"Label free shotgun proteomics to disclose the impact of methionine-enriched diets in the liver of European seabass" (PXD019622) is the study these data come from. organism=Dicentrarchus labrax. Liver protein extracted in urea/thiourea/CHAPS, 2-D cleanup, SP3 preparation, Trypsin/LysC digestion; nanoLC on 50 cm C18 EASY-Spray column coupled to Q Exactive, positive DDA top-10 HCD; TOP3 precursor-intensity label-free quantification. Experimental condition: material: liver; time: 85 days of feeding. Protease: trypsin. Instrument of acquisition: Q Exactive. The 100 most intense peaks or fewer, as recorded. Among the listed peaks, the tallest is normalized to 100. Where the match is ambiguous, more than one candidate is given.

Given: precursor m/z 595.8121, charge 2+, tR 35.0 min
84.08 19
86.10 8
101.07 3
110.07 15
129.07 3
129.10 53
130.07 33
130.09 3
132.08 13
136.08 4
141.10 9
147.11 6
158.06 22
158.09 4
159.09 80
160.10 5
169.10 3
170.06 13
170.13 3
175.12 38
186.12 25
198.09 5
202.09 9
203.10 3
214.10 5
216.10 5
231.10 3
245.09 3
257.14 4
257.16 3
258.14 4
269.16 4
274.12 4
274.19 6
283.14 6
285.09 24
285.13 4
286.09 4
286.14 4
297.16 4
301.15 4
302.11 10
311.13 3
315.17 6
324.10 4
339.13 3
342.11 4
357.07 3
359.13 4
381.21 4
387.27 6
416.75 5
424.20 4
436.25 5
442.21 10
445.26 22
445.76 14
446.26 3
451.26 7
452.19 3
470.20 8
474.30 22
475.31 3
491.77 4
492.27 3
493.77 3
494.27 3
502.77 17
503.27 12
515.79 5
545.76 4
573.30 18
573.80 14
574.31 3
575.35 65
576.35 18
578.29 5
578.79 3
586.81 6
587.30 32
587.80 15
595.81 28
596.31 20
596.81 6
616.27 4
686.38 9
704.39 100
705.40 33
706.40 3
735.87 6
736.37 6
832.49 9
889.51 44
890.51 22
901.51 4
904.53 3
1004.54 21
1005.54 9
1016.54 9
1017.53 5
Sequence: WDGKETSLVR [firm, 99%]
Monoisotopic mass: 1189.6091 Da
Share of listed intensity explained: 67%
Backbone bonds with an ion: 9 of 9
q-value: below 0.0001
Taxon: Dicentrarchus labrax
Precursor neutral mass: 1189.610 Da
Order not fixed by the main ion series: none
Assigned peaks: immonium K-NH3 at 84.08, immonium L/I at 86.10, y1-NH3+ at 158.09, immonium W at 159.09, immonium W 13C at 160.10, y1+ at 175.12, GK internal at 186.12, ET-CO internal at 203.10, ET internal at 231.10, y2-NH3+ at 257.16, KE internal at 258.14, a2+ at 274.12, y2+ at 274.19, GKE-H2O internal at 297.16, DGK internal at 301.15, b2+ at 302.11, GKE internal at 315.17, b3+ at 359.13, y3+ at 387.27, y7++ at 416.75, y8-H2O++ at 436.25, y8++ at 445.26, y8++ 13C at 445.76, y8++ 13C2 at 446.26, b4-NH3+ at 470.20, y4+ at 474.30, y4+ 13C at 475.31, y9-H2O++ at 493.77, y9-H2O++ 13C at 494.27, y9++ at 502.77, y9++ 13C at 503.27, y5+ at 575.35, y5+ 13C at 576.35, p-H2O++ at 586.81, p-NH3++ at 587.30, p-NH3++ 13C at 587.80, p++ at 595.81, p++ 13C at 596.31, p++ 13C2 at 596.81, b5+ at 616.27, y6-H2O+ at 686.38, y6+ at 704.39, y6+ 13C at 705.40, y6+ 13C2 at 706.40, y7+ at 832.49, y8+ at 889.51, y8+ 13C at 890.51, y9+ at 1004.54, y9+ 13C at 1005.54